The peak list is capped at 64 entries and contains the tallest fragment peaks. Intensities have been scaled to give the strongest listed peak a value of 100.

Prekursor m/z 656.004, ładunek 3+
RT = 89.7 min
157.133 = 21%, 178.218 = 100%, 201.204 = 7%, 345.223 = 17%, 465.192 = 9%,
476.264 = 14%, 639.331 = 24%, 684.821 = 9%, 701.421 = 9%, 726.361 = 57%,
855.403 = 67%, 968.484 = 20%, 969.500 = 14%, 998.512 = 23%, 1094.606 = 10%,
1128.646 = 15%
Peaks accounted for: 345.223 is y3 +GIR, 476.264 is y4 +M, 639.331 is y5 +Y, 726.361 is y6 +S, 855.403 is y7 +E, 968.484 is y8 +L, 998.512 is b8, 157.133 is a2
Rank 1: AIEK(gg)VDDLLESYMGIR (prob. 90%)
Modifications: a diglycine remnant of ubiquitin on K4; Molecular formula: C85H140N22O29S; Matched intensity: 58%; Cleavages seen: 6 of 15; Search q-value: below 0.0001; Protein's organism: Homo sapiens; Observed mass: 1964.990 Da; Order not shown by the fragments: A1-L8, G14-R16

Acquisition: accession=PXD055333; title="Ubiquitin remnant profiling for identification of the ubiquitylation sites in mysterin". This sample is of Homo sapiens origin. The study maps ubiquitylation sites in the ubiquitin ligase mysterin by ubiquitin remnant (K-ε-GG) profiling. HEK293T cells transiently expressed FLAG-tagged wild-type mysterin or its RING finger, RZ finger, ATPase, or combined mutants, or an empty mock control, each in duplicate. Experimental condition: strain: HEK293T; material: cells; genotype: mysterin RING finger mutant (H4014N) overexpression; extract: K-ε-GG ubiquitin remnant peptide enrichment. Digestion of the proteins employed trypsin. Note that the data were acquired on Orbitrap Fusion Lumos with HCD fragmentation.